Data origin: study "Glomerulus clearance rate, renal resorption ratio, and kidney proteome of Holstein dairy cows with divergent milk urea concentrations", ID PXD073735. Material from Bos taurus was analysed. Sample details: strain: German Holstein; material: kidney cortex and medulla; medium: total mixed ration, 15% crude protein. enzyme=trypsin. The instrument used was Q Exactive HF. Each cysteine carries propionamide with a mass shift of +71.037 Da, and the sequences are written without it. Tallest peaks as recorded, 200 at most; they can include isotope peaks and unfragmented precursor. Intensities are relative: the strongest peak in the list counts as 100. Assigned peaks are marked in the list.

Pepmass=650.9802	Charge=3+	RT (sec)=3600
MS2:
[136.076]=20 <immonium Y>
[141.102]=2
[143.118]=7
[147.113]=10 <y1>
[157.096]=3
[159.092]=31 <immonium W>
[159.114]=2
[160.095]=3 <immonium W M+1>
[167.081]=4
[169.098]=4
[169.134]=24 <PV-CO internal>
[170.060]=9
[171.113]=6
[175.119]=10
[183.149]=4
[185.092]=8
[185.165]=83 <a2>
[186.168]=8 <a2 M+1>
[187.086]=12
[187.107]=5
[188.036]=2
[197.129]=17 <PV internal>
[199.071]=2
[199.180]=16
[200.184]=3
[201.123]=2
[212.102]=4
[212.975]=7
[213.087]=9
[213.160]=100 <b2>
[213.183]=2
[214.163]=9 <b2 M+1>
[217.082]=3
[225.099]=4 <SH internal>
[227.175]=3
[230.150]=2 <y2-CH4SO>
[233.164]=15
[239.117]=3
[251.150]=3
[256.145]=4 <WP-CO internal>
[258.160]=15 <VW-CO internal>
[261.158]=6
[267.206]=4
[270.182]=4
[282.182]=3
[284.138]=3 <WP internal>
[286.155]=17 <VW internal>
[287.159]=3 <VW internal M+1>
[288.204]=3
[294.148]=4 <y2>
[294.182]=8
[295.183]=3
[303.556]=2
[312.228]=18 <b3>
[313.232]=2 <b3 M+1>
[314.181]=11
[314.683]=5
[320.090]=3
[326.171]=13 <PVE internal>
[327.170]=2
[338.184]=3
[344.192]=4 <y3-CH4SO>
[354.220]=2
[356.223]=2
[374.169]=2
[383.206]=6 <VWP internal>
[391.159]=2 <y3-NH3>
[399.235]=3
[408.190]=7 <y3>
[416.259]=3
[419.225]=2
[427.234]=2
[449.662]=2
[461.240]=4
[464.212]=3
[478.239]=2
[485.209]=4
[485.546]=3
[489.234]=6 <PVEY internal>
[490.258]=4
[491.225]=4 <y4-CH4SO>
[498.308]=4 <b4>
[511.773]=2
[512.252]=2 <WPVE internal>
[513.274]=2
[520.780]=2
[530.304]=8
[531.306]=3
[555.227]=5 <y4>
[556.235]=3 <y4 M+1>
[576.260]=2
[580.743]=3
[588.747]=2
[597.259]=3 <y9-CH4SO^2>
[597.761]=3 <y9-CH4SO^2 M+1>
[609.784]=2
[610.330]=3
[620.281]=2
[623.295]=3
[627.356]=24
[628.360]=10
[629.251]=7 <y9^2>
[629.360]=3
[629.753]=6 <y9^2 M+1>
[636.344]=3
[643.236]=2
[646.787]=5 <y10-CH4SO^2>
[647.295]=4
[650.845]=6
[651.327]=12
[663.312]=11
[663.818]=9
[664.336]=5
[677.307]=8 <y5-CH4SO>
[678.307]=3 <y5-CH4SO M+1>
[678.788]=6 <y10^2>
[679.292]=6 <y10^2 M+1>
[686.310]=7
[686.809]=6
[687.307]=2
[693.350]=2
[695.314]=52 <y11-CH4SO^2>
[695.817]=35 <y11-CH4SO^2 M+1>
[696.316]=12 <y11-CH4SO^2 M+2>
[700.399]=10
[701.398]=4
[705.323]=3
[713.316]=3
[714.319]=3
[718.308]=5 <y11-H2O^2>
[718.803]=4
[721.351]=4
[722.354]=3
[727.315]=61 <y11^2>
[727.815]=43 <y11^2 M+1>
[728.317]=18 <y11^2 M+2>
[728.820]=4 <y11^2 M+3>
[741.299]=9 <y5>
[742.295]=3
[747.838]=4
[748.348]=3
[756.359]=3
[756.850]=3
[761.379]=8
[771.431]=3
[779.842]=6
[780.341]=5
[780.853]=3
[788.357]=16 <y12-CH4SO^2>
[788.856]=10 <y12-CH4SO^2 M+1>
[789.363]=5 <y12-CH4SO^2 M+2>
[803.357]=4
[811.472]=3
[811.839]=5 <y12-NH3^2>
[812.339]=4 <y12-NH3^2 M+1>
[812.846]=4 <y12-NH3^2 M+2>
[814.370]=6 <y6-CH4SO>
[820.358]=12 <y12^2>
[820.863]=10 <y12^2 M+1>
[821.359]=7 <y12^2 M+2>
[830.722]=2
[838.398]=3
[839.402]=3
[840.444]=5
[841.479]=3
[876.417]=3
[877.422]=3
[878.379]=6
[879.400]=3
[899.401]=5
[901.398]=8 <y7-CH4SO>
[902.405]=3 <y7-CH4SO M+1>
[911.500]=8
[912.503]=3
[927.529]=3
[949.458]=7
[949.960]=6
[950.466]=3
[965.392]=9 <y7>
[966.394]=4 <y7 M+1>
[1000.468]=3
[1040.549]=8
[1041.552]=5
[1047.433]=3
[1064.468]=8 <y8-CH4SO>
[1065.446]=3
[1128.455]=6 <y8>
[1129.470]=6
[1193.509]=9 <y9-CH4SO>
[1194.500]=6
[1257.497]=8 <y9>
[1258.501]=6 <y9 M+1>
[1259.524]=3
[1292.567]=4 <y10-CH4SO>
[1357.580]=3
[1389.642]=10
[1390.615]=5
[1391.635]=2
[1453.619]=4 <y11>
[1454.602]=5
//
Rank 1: VLVWPVEYSHWM[Oxidation]NM[Oxidation]K [0.99]
Theoretical neutral mass: 1949.9168 Da
Taxon: Bos taurus
Measured neutral mass: 1949.919 Da
Probable co-eluting peptide: GIVVGIKLDQGVAPLAGTNK/3 at m/z 650.72, with 171.11 b2 | 261.16 y2 | 270.18 b3 | 419.23 y4 | 490.26 y5 | 700.40 y7 | 771.43 y8 | 927.53 y10